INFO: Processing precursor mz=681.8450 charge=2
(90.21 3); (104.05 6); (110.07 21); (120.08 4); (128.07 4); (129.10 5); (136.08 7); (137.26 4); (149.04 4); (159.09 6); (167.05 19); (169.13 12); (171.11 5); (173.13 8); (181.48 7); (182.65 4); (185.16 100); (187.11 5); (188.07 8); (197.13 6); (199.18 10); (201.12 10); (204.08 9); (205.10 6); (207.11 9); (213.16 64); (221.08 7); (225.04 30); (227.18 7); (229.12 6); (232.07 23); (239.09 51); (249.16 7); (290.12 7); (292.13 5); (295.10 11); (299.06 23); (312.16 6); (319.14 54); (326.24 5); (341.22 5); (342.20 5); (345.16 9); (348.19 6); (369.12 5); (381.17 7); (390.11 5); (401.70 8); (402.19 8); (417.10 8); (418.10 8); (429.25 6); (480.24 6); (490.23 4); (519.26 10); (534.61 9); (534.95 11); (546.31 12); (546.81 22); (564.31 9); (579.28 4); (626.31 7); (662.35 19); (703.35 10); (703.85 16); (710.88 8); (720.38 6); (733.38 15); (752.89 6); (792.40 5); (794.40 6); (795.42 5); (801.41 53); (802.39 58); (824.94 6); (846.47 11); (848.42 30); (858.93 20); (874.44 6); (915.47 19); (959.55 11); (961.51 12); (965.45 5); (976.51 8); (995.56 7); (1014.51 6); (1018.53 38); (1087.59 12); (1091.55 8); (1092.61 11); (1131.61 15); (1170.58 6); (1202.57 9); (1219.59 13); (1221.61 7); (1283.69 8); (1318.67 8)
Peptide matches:
1. C[Carbamidomethyl]AIGLWTDISAR - almost certain
Mods: carbamidomethylation on C1 | Elemental formula: C59H95N17O18S | Calculated monoisotopic mass: 1361.6762 Da | Mass error: -0.5 ppm | Explained intensity: 18% | Bond coverage: 6 of 11 | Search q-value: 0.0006 | Peptide ends: one end was not made by the enzyme | Order not fixed by the main ion series: C1-A2, D8-R12
Interpreted peaks: {"802.39": "b7", "1018.53": "y9", "848.42": "y7", "232.07": "b2", "662.35": "y6", "1131.61": "y10", "961.51": "y8", "345.16": "b3", "204.08": "a2", "159.09": "Imm-W", "429.25": "y4-NH3"}

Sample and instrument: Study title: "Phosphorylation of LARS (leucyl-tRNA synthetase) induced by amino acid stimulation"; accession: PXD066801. Biological source: Homo sapiens. The study asks which post-translational modifications leucyl-tRNA synthetase (LARS) acquires when cells are stimulated with amino acids, linked to its lysosomal, mTORC1-activating role. FLAG-tagged LARS expressed in HEK293T cells was affinity-purified after 24 h amino acid starvation or after 1 h amino acid restimulation, and the LARS gel band was analysed for phosphorylation. Proteins were subjected to digestion with trypsin. For these measurements the instrument was Orbitrap Eclipse.